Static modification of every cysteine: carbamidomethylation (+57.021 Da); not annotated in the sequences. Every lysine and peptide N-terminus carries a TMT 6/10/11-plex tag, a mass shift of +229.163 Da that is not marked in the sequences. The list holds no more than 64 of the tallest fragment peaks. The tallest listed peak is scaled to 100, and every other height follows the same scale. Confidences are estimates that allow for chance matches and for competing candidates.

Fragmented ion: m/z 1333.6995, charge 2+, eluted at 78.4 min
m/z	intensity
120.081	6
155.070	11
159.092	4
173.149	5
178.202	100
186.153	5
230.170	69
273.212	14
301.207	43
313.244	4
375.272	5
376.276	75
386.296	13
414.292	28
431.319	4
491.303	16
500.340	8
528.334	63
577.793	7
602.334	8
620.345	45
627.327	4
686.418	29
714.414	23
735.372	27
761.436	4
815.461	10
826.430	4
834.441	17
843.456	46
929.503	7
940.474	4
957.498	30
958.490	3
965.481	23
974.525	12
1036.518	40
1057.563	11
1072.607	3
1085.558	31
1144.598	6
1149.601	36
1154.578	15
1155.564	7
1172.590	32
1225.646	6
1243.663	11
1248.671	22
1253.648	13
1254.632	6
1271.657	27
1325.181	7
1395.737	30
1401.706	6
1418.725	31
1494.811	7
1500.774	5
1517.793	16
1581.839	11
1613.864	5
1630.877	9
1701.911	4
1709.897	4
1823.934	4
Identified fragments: 376.28 = y1 +K; 491.30 = y2 +D; 620.35 = y3 +E; 735.37 = y4 +D; 834.44 = y5 +V; 965.48 = y6 +M; 1036.52 = y7 +A; 1149.60 = y8 +L; 1248.67 = y9 +V; 1395.74 = y10 +F; 1494.81 = y11 +V; 1581.84 = y12 +S; 1709.90 = y13 +Q; 1823.93 = y14 +N; 301.21 = b1 +A; 414.29 = b2 +L; 528.33 = b3 +N; 714.41 = b4 +W; 843.46 = b5 +E; 957.50 = b6 +N; 1085.56 = b7 +Q; 1172.59 = b8 +S; 1271.66 = b9 +V; 1418.73 = b10 +F; 1517.79 = b11 +V; 1630.88 = b12 +L; 1701.91 = b13 +A; 602.33 = y3-H2O; 826.43 = b5-NH3; 940.47 = b6-NH3; 1154.58 = b8-H2O; 1155.56 = b8-NH3; 1253.65 = b9-H2O; 1254.63 = b9-NH3; 1401.71 = b10-NH3; 1500.77 = b11-NH3; 1613.86 = b12-NH3; 273.21 = a1; 386.30 = a2; 500.34 = a3; 686.42 = a4; 815.46 = a5; 929.50 = a6; 1057.56 = a7; 1144.60 = a8; 1243.66 = a9; 1325.18 = parent-NH3 2+; 120.08 = Imm-F; 159.09 = Imm-W; 230.17 = intact tag
Putative IDs:
* ALNWENQSVFVLAMVDEDK, probability 99%
Modified residues: only the fixed ones; Molecular formula: C114[13C]8H190N26[15N]2O36S; Theoretical neutral mass: 2665.3827 Da; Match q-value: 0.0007; From protein: Regucalcin (Rgn, Q64374); Location: 79-97; Organism: Mus musculus; Cleavage: one end was not made by the enzyme; Residues whose order the peaks leave open: none

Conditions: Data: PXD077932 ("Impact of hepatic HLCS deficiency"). Sample species: Mus musculus. Recorded for this sample: run type: fraction series; material: liver; genotype: Hlcs floxed; time: 24 h fasted; tmt mix: eGFP-injected control and iCre-injected Hlcs liver knockout; fraction: 8. Proteolysis: trypsin. Spectra from Orbitrap Fusion Lumos, fragmentation method HCD.